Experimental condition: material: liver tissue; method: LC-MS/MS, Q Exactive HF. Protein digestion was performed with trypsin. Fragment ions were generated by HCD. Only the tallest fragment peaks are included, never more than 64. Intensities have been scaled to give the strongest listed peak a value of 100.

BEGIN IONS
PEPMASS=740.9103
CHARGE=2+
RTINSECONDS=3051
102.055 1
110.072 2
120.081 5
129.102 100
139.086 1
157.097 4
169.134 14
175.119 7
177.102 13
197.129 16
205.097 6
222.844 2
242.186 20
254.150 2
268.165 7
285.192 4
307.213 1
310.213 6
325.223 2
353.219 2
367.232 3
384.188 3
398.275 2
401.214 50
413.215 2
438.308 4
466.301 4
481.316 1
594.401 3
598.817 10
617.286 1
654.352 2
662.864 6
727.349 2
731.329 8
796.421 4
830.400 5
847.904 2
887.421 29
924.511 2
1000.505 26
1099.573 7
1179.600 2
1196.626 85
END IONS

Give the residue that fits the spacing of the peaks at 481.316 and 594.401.
The match is leucine or isoleucine (L/I): gap 113.085, residue mass 113.084.

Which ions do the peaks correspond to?
y1 +R at 175.119; y3 +PE at 401.214; y5 +TD at 617.286; y6 +N at 731.329; y7 +V at 830.400; y8 +G at 887.421; y9 +I at 1000.505; y10 +V at 1099.573; y11 +P at 1196.626; y11++ at 598.817; y12++ +K at 662.864; b1 +(carb)-L at 157.097; b2 +K at 285.192; b4 +PV at 481.316; b5 +I at 594.401; y3-NH3 at 384.188; y11-NH3 at 1179.600; y12-NH3++ at 654.352; b2-NH3 at 268.165; b7-NH3++ at 367.232; a1 at 129.102; PV-CO internal at 169.134; PV internal at 197.129; PVI internal at 310.213; KPV internal at 325.223; KPVI internal at 438.308; PVIGV internal at 466.301; immonium E at 102.055

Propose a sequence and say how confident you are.
(carb)-LKPVIGVNTDPER [very high, 99%]